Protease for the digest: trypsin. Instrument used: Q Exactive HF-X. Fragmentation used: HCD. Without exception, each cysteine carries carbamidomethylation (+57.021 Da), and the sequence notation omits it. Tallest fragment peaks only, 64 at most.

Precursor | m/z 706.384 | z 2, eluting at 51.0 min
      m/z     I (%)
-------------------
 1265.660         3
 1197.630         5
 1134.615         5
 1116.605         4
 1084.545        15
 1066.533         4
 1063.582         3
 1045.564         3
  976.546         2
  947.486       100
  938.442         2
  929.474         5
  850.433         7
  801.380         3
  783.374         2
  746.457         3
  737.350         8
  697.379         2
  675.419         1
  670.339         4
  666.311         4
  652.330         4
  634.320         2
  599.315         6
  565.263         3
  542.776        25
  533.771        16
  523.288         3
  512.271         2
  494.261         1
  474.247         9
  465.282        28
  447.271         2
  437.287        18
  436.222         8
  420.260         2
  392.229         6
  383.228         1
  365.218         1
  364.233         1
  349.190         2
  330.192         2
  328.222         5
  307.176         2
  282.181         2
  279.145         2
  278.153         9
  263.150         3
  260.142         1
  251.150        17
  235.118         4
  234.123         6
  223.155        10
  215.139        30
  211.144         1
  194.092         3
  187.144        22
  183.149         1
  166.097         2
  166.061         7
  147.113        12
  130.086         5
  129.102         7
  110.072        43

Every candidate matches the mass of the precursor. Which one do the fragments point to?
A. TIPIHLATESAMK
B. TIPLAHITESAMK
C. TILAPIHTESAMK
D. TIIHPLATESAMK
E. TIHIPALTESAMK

It's D: TIIHPLATESAMK. Per candidate, the matched b and y ions number 17 for A, 14 for B, 17 for C, 23 for D and 18 for E.

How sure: 99%
Fragment assignments:
- imm H, 110.072
- y1-H2O, 129.102
- y1-NH3, 130.086
- y1, 147.113
- int. PL-CO, 183.149
- a2, 187.144
- int. PL, 211.144
- b2, 215.139
- int. IH-CO, 223.155
- int. HP, 235.118
- int. IH, 251.150
- y2-H2O, 260.142
- y2, 278.153
- int. PLA, 282.181
- b3, 328.222
- y3, 349.190
- int. IIH, 364.233
- int. PLAT, 383.228
- y4, 436.222
- a4, 437.287
- b4-H2O, 447.271
- b4, 465.282
- y9++, 474.247
- int. PLATE, 512.271
- b10-H2O++, 523.288
- y10-H2O++, 533.771
- y10++, 542.776
- y5, 565.263
- y11++, 599.315
- y6, 666.311
- b6, 675.419
- precursor-H2O++, 697.379
- y7, 737.350
- b7, 746.457
- y8, 850.433
- y9-H2O, 929.474
- y9, 947.486
- b9, 976.546
- b10-H2O, 1045.564
- b10, 1063.582
- y10-H2O, 1066.533
- y10, 1084.545
- b11-H2O, 1116.605
- b11, 1134.615
- y11, 1197.630
- b12, 1265.660